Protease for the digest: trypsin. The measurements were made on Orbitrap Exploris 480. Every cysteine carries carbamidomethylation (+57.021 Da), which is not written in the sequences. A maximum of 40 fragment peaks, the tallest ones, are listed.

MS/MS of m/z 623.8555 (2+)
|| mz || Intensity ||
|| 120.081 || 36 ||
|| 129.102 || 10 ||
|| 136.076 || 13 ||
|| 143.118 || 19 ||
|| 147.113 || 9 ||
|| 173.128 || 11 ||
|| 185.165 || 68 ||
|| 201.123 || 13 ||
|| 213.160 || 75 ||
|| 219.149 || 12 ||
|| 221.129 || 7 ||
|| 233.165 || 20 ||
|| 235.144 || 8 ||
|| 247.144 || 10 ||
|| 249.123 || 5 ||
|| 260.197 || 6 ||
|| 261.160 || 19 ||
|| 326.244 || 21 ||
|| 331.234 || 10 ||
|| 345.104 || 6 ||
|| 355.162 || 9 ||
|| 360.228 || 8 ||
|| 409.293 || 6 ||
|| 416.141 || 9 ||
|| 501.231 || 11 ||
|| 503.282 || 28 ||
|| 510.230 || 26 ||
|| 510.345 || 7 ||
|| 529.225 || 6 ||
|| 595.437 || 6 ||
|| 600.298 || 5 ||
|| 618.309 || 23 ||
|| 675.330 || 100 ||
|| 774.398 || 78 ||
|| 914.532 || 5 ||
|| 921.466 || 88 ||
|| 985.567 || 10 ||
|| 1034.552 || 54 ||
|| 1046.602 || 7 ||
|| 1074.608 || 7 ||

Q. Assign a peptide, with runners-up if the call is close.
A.
  VIIFVGN(deam)GDAIK (confidence 0.99)

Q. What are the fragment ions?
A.
147.11: y1
260.20: y2
331.23: y3
503.28: y5
618.31: y6
675.33: y7
774.40: y8
921.47: y9
1034.55: y10
213.16: b2
326.24: b3
129.10: y1-H2O
600.30: y6-H2O
185.17: a2
219.15: int. FV-CO
233.17: int. IF-CO
247.14: int. FV
261.16: int. IF
345.10: int. GN(deam)GD
360.23: int. IFV
120.08: imm(F)

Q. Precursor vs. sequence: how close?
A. The expected m/z is 623.8557, making the error -0.4 ppm.

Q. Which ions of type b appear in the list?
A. b2 and b3.

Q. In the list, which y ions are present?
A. y1, y2, y3, y5, y6, y7, y8, y9 and y10.